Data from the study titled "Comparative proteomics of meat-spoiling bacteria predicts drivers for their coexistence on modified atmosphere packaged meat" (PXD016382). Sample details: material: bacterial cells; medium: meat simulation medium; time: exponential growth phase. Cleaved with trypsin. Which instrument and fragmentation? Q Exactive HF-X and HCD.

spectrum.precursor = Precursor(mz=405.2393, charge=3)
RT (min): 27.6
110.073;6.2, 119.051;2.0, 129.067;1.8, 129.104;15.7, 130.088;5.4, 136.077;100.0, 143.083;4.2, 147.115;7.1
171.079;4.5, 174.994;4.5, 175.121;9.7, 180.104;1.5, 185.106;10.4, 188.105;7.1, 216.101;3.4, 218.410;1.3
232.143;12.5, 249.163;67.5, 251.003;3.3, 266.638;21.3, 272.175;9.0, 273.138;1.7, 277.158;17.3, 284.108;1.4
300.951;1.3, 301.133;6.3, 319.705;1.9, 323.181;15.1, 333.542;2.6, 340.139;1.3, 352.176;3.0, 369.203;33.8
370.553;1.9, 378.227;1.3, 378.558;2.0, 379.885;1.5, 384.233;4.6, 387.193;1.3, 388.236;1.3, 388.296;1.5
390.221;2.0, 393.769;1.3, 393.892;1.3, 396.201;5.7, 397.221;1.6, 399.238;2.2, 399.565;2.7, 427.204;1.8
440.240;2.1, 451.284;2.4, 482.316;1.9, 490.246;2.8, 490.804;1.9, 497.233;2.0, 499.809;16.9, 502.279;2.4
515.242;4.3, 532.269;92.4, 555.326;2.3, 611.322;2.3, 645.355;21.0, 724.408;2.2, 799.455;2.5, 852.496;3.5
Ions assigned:
129.10: y1-H2O
130.09: y1-NH3
147.12: y1
188.11: a2
216.10: b2
333.54: y8^3+
388.30: y3
393.77: y6^2+
399.24: p-H2O^3+
399.57: p-NH3^3+
451.28: y7^2+
490.80: y8-H2O^2+
499.81: y8^2+
What it could be:
* NTPDRLELKK - 0.90
Modified residues: none | Bond coverage: 5 of 9 | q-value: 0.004 | Source protein: Large ribosomal subunit protein bL33 (rpmG, A0AB35FXF1) | Species: Leuconostoc gelidum | Measured neutral mass: 1212.696 Da